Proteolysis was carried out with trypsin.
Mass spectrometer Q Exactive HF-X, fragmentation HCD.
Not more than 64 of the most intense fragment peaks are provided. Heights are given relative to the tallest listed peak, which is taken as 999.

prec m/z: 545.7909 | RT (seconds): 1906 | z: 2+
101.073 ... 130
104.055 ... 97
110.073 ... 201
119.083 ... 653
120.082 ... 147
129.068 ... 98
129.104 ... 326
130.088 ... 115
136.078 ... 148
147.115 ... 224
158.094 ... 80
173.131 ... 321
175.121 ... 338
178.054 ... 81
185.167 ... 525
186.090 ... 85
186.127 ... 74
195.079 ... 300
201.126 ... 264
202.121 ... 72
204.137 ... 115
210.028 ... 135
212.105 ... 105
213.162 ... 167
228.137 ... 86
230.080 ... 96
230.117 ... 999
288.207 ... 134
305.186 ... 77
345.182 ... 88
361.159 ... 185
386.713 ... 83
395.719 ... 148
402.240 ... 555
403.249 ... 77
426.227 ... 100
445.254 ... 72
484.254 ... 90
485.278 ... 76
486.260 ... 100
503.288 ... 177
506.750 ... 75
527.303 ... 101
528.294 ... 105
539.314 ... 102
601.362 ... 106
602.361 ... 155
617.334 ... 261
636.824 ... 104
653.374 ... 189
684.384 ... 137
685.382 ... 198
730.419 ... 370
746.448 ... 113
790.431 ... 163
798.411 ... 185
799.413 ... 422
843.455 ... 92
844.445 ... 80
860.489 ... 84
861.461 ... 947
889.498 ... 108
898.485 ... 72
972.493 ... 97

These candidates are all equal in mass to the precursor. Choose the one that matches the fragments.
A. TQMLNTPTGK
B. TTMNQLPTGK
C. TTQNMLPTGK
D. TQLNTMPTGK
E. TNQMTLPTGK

A, peptide TQMLNTPTGK.

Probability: 99%
Fragment annotation:
* 230.117 = b2
* 861.461 = y8
* 402.240 = y4
* 730.419 = y7
* 129.104 = y1-H2O
* 617.334 = y6
* 147.115 = y1
* 361.159 = b3
* 503.288 = y5
* 101.073 = imm. Q
* 204.137 = y2
* 130.088 = y1-NH3
* 212.105 = b2-H2O
* 486.260 = y5-NH3
* 972.493 = y9-NH3
* 104.055 = imm. M
* 843.455 = y8-H2O
* 305.186 = y3
* 485.278 = y5-H2O
* 186.127 = y2-H2O
* 202.121 = a2